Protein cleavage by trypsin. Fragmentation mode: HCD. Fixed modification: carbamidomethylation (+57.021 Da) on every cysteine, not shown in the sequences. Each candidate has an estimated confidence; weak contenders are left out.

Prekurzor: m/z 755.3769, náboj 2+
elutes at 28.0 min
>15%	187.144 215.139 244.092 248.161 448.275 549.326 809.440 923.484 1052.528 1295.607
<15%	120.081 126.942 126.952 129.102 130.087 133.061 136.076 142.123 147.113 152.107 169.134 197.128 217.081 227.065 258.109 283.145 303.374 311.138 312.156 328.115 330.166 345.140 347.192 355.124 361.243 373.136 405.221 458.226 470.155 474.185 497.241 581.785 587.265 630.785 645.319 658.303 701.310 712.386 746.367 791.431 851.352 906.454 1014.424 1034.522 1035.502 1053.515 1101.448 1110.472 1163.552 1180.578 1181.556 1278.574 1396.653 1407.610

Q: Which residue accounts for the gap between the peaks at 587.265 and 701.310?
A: Observed 114.045, residue mass 114.043, matched to asparagine (N).

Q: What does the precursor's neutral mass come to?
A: 1508.739 Da = 2 × (m/z − 1.00728).

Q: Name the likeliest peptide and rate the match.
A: {"LTDQENPYTSLTK": "99%"}

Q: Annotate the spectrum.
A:
y1: 147.113
y2: 248.161
y3: 361.243
y4: 448.275
y5: 549.326
y6: 712.386
y7: 809.440
y7²⁺: 405.221
y8: 923.484
y9: 1052.528
y10: 1180.578
y11: 1295.607
y12: 1396.653
b2: 215.139
b3: 330.166
b4: 458.226
b5: 587.265
b6: 701.310
y1-H2O: 129.102
y1-NH3: 130.087
y7-H2O: 791.431
y8-NH3: 906.454
y9-H2O: 1034.522
y9-NH3: 1035.502
y10-NH3: 1163.552
y10-H2O²⁺: 581.785
y11-NH3: 1278.574
b2-H2O: 197.128
b3-H2O: 312.156
a2: 187.144
p-H2O²⁺: 746.367
int. TD: 217.081
int. DQ: 244.092
int. QE: 258.109
int. TDQ: 345.140
int. DQE-H2O: 355.124
int. DQE: 373.136
int. TDQE: 474.185
imm(Y): 136.076